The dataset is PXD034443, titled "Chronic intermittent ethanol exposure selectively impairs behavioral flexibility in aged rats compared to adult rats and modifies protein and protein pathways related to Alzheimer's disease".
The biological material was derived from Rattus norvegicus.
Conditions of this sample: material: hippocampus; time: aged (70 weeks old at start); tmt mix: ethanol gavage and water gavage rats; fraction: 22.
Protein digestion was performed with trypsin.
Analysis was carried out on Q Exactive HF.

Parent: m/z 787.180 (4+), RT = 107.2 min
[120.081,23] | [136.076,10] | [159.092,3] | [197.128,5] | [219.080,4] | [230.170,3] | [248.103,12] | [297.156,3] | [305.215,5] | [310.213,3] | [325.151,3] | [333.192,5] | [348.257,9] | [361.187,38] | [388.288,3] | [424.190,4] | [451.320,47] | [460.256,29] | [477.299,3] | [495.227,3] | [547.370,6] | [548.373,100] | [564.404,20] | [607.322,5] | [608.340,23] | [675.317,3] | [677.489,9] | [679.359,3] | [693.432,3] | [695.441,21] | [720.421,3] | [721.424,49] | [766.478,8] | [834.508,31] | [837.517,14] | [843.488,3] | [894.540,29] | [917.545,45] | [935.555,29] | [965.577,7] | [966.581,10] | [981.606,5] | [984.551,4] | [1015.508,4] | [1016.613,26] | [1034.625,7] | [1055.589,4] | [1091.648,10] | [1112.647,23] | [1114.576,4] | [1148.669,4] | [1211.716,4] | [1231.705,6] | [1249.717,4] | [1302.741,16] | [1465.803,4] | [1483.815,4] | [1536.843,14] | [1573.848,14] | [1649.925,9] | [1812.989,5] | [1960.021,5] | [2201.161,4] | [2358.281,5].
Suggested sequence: [+304.2071]-ATMLLTVGGTAYAIYM[+15.9949]LAM[+15.9949]AAFPK[+304.2071]
Assignment confidence: 0.99
PTMs: a TMTpro tag on the N-terminus, oxidation on M16, oxidation on M19 and a TMTpro tag on K24
Molecular formula: C132[13C]14H235N27[15N]4O38S3
Calculated monoisotopic mass: 3144.6923 Da
Cleavages seen: 17 of 23
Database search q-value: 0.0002
Precursor neutral mass: 3144.691 Da
Fragment matches: 120.081 = imm. F | 136.076 = imm. Y | 219.080 = int(AM[+15.9949]) | 305.215 = intact tag | 348.257 = a1 | 424.190 = int(IYM[+15.9949]) | 451.320 = y1 | 477.299 = b2 | 495.227 = int(AIYM[+15.9949]) | 548.373 = y2 | 608.340 = b3 | 693.432 = a4 | 695.441 = y3 | 721.424 = b4 | 766.478 = y4 | 834.508 = b5 | 837.517 = y5 | 917.545 = b6-H2O | 935.555 = b6 | 984.551 = y6 | 1016.613 = b7-H2O | 1034.625 = b7 | 1055.589 = y7 | 1091.648 = b8 | 1148.669 = b9 | 1231.705 = b10-H2O | 1249.717 = b10 | 1302.741 = b11-H2O | 1465.803 = b12-H2O | 1483.815 = b12 | 1536.843 = b13-H2O | 1649.925 = b14-H2O | 1812.989 = b15-H2O | 1960.021 = b16-H2O